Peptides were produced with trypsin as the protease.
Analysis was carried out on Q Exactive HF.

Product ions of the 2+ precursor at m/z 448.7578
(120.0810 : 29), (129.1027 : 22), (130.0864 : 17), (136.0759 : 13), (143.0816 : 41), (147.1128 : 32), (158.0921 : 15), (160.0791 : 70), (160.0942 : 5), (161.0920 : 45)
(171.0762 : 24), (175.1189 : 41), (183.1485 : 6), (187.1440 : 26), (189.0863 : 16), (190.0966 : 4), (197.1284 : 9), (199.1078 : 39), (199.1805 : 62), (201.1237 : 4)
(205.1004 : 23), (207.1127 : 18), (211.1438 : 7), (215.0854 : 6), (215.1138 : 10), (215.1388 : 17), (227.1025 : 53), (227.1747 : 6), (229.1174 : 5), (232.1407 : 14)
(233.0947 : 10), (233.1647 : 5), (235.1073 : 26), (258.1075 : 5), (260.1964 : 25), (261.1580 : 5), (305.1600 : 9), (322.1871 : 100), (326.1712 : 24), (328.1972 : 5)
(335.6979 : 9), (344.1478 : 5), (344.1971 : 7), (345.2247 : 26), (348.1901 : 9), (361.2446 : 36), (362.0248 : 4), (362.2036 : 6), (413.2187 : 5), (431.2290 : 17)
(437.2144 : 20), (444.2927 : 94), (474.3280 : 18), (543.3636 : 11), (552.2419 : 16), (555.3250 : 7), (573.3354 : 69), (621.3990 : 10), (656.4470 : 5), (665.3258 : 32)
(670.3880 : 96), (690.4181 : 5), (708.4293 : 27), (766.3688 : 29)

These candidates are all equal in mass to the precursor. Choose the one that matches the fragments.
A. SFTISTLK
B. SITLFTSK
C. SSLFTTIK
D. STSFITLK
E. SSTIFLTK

The answer is STSFITLK, option D. Match counts for b and y ions: 4 for A, 2 for B, 3 for C, 7 for D and 3 for E.

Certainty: 99%
Marked peaks: {"a2": 161.0920, "y3": 361.2446, "y1": 147.1128, "immonium F": 120.0810, "y6": 708.4293, "y2": 260.1964, "b2-H2O": 171.0762, "y1-H2O": 129.1027, "y4": 474.3280, "y1-NH3": 130.0864, "b2": 189.0863, "y5": 621.3990, "b3-H2O": 258.1075, "y6-H2O": 690.4181}